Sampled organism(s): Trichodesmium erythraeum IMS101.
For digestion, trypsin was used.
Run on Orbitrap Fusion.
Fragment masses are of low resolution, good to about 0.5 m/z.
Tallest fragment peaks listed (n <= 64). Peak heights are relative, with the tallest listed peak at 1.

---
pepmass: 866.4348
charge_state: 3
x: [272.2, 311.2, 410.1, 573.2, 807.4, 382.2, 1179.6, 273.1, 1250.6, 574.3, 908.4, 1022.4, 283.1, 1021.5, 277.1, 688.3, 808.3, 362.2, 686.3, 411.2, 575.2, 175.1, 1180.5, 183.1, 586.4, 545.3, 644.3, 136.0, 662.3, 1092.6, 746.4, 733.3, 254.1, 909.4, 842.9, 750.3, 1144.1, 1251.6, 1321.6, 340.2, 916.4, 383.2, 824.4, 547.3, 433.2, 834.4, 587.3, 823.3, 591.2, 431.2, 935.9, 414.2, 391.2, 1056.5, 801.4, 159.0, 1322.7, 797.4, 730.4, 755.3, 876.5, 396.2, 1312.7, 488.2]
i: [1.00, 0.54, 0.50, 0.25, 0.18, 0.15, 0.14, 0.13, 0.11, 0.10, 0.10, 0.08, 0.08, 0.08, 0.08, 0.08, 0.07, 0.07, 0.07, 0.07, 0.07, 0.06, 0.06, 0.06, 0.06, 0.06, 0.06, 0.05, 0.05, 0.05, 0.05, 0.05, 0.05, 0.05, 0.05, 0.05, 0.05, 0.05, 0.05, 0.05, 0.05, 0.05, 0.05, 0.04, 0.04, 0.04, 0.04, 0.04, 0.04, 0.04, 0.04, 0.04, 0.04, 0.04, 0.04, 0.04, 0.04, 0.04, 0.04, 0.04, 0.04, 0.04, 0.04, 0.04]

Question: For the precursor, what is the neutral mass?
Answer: A neutral mass of 2596.283 Da follows from (m/z − 1.00728) × 3.

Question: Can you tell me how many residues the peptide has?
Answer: 25 amino acid residues.

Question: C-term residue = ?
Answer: R, arginine.

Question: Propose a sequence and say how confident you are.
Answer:
  [Gln->pyro-Glu]-QAQVYLASPYTAAASALTGYVTDPR (0.99)

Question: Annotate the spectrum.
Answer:
175.1: y1
272.2: y2
488.2: y4
750.3: y6
807.4: y7
908.4: y8
1021.5: y9
1092.6: y10
1179.6: y11
1250.6: y12
1321.6: y13
1144.1: y22^2+
183.1: b2
311.2: b3
410.1: b4
573.2: b5
686.3: b6
254.1: y2-H2O
733.3: y6-NH3
283.1: a3
382.2: a4
545.3: a5
136.0: Imm-Y
411.2: b4 iso1
574.3: b5 iso1
808.3: y7 iso1
909.4: y8 iso1
1180.5: y11 iso1
1251.6: y12 iso1
1322.7: y13 iso1

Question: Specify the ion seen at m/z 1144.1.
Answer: The peak at m/z 1144.1 comes from y22^2+, that is, the last 22 residues (VYLASPYTAAASALTGYVTDPR), charge 2+.

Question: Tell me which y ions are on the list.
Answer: y1, y2, y4, y6, y7, y8, y9, y10, y11, y12, y13 and y22.

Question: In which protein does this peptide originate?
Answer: Homoaconitate hydratase family protein (Tery_2728, Q111B2), residues 412 to 436.

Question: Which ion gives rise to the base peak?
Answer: Identity of m/z 272.2: y2 - the last 2 residues (PR), charge 1+.